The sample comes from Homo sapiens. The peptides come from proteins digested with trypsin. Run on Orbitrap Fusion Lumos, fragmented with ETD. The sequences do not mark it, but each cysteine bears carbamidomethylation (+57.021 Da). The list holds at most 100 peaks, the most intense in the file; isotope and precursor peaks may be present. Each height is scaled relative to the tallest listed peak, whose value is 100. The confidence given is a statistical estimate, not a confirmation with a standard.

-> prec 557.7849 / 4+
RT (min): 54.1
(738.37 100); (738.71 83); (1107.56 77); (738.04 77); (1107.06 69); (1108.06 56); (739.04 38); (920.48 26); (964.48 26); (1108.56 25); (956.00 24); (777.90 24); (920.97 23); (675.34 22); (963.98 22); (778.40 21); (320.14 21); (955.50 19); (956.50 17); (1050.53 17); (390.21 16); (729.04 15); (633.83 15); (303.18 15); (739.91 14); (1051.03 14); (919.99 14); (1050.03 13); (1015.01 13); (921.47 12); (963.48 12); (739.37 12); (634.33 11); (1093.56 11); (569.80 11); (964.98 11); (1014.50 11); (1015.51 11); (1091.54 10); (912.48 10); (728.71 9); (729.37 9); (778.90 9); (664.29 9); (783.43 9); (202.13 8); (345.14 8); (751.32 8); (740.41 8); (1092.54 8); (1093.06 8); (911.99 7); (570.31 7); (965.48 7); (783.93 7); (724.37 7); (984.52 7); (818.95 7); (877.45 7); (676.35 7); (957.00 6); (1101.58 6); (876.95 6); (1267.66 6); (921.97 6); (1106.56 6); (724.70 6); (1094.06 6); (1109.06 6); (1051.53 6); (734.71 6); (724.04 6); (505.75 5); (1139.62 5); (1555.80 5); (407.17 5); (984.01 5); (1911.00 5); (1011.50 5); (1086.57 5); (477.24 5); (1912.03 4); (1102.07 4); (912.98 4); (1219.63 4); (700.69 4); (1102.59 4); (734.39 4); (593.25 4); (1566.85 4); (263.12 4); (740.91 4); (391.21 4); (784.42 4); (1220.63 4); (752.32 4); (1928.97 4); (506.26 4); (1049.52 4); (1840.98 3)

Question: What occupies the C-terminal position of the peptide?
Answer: Lysine, i.e. K.

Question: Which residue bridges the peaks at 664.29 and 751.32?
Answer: The spacing of 87.03 matches serine (S), whose residue mass is 87.03.

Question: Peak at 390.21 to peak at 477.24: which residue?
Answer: Here the gap is 87.03, a match for serine (S) with its residue mass of 87.03.

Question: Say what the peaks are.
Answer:
ion	m/z
z2 +AK	202.13
z3 +T	303.18
z4 +S	390.21
z5 +S	477.24
z7 +TP	675.34
z10^2 +HPT	505.75
z11^2 +K	569.80
z12^2 +Q	633.83
z15^2 +SLV	783.43
z16^2 +A	818.95
z17^2 +W	911.99
z18^2 +S	955.50
z19^2 +G	984.01
z20^2 +M	1049.52
c2 +NM	263.12
c3 +G	320.14
c4 +S	407.17
c5 +W	593.25
c6 +A	664.29
c7 +S	751.32
c9 +LV	963.48
c11 +QK	1219.63
c14^2 +HPT	777.90
c16^2 +TP	876.95
c17^2 +S	920.48
c18^2 +S	963.98
c19^2 +T	1014.50
c20^2 +A	1050.03
z7+1	676.35
z10+1	1011.50
z12+1	1267.66
z15+1	1566.85
z18+1	1911.00
z4 M+1	391.21
z10^2 M+1	506.26
z11^2 M+1	570.31
z12^2 M+1	634.33
c7 M+1	752.32
c14^2 M+1	778.40
c14^2 M+2	778.90
z15^2 M+1	783.93
z15^2 M+2	784.42
c16^2 M+1	877.45
z17^2 M+1	912.48
z17^2 M+2	912.98
c17^2 M+1	920.97
c17^2 M+2	921.47
z18^2 M+1	956.00
z18^2 M+2	956.50
z18^2 M+3	957.00
c18^2 M+1	964.48
c18^2 M+2	964.98
c18^2 M+3	965.48
z19^2 M+1	984.52
c19^2 M+1	1015.01
c19^2 M+2	1015.51
c20^2 M+1	1050.53
c20^2 M+2	1051.03
c20^2 M+3	1051.53
c11 M+1	1220.63

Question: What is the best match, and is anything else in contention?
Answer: {"NMGSWASLVQKHPTTPSSTAK": "confident, 99%"}

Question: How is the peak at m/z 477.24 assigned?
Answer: m/z 477.24 = z5; the last 5 residues (SSTAK), charge 1+.